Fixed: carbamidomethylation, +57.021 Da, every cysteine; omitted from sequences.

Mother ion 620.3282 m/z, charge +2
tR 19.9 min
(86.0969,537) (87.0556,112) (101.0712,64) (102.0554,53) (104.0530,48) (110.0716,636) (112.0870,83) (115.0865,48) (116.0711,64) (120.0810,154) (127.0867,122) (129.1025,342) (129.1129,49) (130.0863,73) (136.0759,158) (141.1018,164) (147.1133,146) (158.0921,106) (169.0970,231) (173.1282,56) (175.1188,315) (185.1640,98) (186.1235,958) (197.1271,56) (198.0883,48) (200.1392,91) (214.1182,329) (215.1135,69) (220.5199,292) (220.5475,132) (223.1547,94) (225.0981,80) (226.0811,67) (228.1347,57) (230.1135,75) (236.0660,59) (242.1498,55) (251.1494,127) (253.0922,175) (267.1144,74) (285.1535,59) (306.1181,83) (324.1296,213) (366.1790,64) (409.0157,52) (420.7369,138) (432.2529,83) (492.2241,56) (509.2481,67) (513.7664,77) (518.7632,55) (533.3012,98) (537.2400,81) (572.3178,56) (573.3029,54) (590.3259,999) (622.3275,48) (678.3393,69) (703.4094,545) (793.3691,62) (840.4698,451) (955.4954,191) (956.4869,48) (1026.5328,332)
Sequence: NVADHLGTSLGR
Confidence: 99%
Competing matches: none
Mods: none | Chemical formula: C51H86N18O18 | Error: +4.1 ppm | Bond coverage: 8 of 11 | Stretches of unproven order: N1-V2, S9-G11
Peak labels:
86.0969	imm(L/I)
87.0556	a1
110.0716	imm(H)
112.0870	imm(R-NH3)
129.1129	imm(R)
158.0921	y1-NH3
175.1188	y1
186.1235	a2
214.1182	b2
215.1135	y2-NH3
223.1547	int HL-CO
225.0981	int DH-CO
251.1494	int HL
253.0922	int DH
285.1535	b3
324.1296	int ADH
366.1790	int DHL
420.7369	y8 2+
432.2529	y4
509.2481	a5
513.7664	y10 2+
533.3012	y5
537.2400	b5
572.3178	y6-H2O
573.3029	y6-NH3
590.3259	y6
703.4094	y7
840.4698	y8
955.4954	y9
1026.5328	y10

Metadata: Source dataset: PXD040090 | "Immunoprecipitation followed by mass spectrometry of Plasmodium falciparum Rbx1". Sampled organism(s): Plasmodium falciparum 3D7. Sample conditions: genotype: episomal PfRbx1-myc expression; treatment: Myc-Trap immunoprecipitation; extract: anti-Myc immunoprecipitate eluate. Proteins were digested with trypsin. Instrument: Q Exactive HF, HCD.